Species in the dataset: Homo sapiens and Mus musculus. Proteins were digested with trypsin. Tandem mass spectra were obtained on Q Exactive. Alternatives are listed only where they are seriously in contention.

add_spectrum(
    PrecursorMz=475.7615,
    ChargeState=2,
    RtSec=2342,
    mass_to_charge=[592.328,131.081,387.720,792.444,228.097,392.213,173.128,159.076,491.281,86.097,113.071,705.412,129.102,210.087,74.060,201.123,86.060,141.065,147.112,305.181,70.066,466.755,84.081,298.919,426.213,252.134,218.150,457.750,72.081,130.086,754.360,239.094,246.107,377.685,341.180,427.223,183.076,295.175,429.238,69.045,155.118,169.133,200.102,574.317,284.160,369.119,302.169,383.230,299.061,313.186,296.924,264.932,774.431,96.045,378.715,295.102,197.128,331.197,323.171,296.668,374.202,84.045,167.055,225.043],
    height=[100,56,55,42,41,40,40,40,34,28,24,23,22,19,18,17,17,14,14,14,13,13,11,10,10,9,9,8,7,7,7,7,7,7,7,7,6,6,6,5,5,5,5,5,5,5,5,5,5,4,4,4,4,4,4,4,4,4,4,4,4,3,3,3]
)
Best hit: GTTVTVSSAK (confident)
PTMs: none; Molecular formula: C39H71N11O16; Error: +0.4 ppm; Bond coverage: 7 of 9; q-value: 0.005; Measured neutral mass: 949.508 Da
Labelled peaks: y1 (147.112), y2 (218.150), y3 (305.181), y4 (392.213), y5 (491.281), y6 (592.328), y6++ (296.668), y8 (792.444), b2 (159.076), y1-H2O (129.102), y1-NH3 (130.086), y2-NH3 (201.123), y4-H2O (374.202), y6-H2O (574.317), y8-H2O (774.431), y8-H2O++ (387.720), b2-H2O (141.065), b4-H2O (341.180), a2 (131.081), precursor-H2O++ (466.755), int(SSA-H2O) (228.097), int(SSA) (246.107), int(TTV-H2O) (284.160), int(TTV) (302.169), Imm-V (72.081), Imm-T (74.060), Imm-K-NH3 (84.081)